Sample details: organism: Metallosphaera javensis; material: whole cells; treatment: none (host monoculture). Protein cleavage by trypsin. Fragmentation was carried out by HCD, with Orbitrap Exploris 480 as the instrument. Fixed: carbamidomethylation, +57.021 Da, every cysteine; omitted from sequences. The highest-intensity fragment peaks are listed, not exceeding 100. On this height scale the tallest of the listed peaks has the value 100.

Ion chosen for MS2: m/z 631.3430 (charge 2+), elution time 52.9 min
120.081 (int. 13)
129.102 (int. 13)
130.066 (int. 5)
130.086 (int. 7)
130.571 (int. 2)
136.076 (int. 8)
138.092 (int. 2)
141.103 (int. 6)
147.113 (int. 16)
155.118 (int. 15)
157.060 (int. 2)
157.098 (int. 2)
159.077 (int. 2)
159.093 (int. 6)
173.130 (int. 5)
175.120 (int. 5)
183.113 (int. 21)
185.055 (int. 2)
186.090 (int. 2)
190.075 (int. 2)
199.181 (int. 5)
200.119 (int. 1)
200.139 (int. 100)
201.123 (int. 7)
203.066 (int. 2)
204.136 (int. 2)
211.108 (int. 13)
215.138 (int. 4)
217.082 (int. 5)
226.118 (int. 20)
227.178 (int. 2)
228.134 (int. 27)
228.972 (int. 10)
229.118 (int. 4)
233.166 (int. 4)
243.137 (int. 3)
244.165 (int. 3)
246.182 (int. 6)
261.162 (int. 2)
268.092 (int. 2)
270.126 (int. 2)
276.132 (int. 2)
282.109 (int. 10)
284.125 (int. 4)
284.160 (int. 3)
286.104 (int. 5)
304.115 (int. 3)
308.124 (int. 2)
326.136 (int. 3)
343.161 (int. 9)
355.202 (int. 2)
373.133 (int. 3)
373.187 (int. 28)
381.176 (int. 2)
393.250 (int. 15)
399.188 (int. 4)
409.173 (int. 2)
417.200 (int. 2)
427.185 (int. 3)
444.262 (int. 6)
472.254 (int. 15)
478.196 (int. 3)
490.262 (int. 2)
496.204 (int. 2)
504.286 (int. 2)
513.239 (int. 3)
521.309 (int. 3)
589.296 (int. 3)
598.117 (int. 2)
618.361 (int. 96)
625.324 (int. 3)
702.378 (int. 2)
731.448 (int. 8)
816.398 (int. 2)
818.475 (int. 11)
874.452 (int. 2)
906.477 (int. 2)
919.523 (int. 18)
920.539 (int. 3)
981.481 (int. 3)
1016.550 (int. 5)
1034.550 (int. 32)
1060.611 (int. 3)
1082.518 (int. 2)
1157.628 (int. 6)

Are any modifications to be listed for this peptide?
None to report.

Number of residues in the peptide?
Its length is 11 residues.

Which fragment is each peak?
y1 +K = 147.113, y2 +V = 246.182, y3 +F = 393.250, y4 +Q = 521.309, y5 +P = 618.361, y6 +I = 731.448, y7 +S = 818.475, y8 +T = 919.523, y9 +D = 1034.550, b2 +NL = 228.134, b3 +D = 343.161, y1-18 = 129.102, y1-17 = 130.086, y4-17 = 504.286, y9-18 = 1016.550, b2-17 = 211.108, b3-17 = 326.136, b4-17 = 427.185, a2 = 200.139, int. SI-28 = 173.130, int. SI-18 = 183.113, int. SI = 201.123, int. DT = 217.082, int. PQ = 226.118, int. LD = 229.118, int. QF = 276.132, int. DTS-18 = 286.104, int. DTS = 304.115, int. PQF = 373.187, int. LDTS = 417.200, int. PQFV = 472.254, immonium F = 120.081

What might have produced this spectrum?
NLDTSIPQFVK, probability 99%

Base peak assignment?
For m/z 200.139, the assignment is a2: the first 2 residues (NL), charge 1+, minus CO.

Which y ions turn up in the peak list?
y1, y2, y3, y4, y5, y6, y7, y8 and y9.

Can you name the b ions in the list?
b2 and b3.

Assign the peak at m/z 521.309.
Peak m/z 521.309 -> y4: the last 4 residues (QFVK), charge 1+.